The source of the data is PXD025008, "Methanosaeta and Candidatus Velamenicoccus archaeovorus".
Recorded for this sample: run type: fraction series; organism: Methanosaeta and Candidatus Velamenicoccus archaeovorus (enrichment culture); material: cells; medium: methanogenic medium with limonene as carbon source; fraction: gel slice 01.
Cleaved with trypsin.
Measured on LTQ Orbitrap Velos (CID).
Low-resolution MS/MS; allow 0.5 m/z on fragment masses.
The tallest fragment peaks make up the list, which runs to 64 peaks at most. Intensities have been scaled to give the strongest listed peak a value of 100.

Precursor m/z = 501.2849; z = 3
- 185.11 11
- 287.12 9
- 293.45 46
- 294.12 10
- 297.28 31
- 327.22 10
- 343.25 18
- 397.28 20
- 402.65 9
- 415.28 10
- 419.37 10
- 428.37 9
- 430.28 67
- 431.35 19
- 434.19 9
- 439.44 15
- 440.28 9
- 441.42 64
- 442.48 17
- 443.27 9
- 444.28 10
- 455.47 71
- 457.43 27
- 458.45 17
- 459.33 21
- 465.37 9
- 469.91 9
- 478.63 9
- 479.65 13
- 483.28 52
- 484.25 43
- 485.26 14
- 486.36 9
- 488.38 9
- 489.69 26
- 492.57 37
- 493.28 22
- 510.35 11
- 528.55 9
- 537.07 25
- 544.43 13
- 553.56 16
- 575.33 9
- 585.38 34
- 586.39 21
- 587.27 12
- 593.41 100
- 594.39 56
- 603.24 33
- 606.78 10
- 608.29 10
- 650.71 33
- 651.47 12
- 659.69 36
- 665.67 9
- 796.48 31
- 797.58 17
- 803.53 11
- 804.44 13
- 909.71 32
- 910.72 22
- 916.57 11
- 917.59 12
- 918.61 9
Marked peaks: 343.25 is y3 +APR, 430.28 is y4 +S, 593.41 is y5 +Y, 297.28 is y5++, 439.44 is y8++ +GNI, 553.56 is y10++ +LD, 603.24 is y11++ +V, 659.69 is y12++ +I, 185.11 is b2 +LA, 397.28 is b4 +IV, 510.35 is b5 +L, 796.48 is b8 +DGN, 909.71 is b9 +I, 455.47 is b9++, 537.07 is b10++ +Y, 575.33 is y5-H2O, 431.35 is y4 isotope, 797.58 is b8 isotope, 910.72 is b9 isotope
Best candidate: LAIVLDGNIYSAPR (very strong)
Modifications: none
Elemental formula: C68H112N18O20
Monoisotopic mass: 1500.8300 Da
Error: +1.9 ppm
Share of listed intensity explained: 42%
Bonds covered: 9 of 13
Measured neutral mass: 1500.833 Da